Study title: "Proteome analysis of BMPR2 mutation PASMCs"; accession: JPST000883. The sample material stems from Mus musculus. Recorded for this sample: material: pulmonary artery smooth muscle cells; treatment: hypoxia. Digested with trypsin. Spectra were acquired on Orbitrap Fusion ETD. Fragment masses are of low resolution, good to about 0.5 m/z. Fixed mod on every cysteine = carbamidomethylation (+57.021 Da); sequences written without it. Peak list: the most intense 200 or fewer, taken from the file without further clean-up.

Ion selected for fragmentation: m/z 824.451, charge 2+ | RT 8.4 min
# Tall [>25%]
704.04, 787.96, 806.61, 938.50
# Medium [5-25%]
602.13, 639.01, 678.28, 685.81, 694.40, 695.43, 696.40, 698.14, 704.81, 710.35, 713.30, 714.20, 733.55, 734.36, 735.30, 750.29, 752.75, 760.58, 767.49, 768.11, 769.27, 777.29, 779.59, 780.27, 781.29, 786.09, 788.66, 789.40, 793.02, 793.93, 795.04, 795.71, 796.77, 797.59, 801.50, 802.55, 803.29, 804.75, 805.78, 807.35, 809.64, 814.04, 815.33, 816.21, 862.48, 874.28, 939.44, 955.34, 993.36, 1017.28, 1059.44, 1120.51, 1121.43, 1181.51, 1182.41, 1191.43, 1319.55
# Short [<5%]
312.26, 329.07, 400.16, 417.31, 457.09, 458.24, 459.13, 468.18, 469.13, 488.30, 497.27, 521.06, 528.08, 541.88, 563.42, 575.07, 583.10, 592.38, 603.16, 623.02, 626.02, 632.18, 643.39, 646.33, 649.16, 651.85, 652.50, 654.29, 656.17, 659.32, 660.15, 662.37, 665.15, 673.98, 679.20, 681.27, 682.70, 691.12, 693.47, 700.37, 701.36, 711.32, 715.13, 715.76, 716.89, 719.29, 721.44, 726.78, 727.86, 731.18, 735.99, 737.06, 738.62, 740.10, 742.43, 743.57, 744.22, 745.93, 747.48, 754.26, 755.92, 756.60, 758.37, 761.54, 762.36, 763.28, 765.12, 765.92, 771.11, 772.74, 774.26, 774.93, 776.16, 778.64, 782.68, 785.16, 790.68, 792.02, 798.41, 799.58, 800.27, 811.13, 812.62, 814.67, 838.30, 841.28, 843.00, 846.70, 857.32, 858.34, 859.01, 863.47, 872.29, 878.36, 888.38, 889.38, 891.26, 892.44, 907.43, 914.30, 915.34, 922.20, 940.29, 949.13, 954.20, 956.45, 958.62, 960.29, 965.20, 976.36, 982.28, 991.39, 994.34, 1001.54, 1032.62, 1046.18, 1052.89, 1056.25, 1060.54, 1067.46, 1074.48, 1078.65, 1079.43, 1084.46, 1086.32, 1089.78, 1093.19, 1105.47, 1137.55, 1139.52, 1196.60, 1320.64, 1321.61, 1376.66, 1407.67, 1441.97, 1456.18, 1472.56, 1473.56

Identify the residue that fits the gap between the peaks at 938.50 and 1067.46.
The peaks are 128.96 apart, matching glutamate (E) with residue mass 129.04.

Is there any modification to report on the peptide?
Negative.

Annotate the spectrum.
329.07 = y3 +PGR; 400.16 = y4 +A; 713.30 = y8; 938.50 = y10 +PQ; 1067.46 = y11 +E; 1181.51 = y12 +N; 704.04 = y14(2+) +PK; 760.58 = y15(2+) +L; 710.35 = b6; 807.35 = b7 +P; 1120.51 = b10 +QNA; 789.40 = b7-18; 815.33 = parent-18(2+); 711.32 = b6 13C; 714.20 = y8 13C; 939.44 = y10 13C

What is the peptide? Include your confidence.
KLPKNEPQNAAGAPGR (very strong)